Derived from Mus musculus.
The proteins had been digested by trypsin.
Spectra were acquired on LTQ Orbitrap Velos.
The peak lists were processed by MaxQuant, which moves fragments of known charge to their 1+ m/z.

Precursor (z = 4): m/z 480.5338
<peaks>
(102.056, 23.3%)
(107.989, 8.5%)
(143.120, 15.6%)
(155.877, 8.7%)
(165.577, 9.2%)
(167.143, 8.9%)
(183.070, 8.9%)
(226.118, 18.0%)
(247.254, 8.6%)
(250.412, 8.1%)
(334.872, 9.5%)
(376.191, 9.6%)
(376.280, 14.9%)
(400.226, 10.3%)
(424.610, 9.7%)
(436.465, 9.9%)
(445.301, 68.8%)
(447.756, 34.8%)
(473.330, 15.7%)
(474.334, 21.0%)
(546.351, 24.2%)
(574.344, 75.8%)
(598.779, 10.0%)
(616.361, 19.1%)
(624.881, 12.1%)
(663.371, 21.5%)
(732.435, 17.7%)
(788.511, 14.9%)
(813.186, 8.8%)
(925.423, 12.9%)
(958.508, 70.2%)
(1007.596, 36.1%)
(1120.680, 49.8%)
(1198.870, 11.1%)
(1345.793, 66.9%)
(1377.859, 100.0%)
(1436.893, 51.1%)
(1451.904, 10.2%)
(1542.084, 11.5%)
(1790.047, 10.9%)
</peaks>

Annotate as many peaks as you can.
mz,ion
376.280,y1 +K(+229.16)
447.756,y5++
1007.596,y6 +I
1120.680,y7 +L
1345.793,y9 +PQ
445.301,b2 +SK(+229.16)
574.344,b3 +E
616.361,y8-NH3++
546.351,a3
226.118,internal-PQ
102.056,immonium E

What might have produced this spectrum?
SK(+229.16)EPQLIAFYHK(+229.16)
ID confidence: confident, 99%

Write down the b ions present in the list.
b2 and b3.

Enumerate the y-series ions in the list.
y1, y5, y6, y7 and y9.

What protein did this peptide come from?
Sodium/hydrogen exchanger 1 (Slc9a1, Q61165), residues 572 to 583.

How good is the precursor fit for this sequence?
We calculate m/z 480.5343, so the error is -1.1 ppm.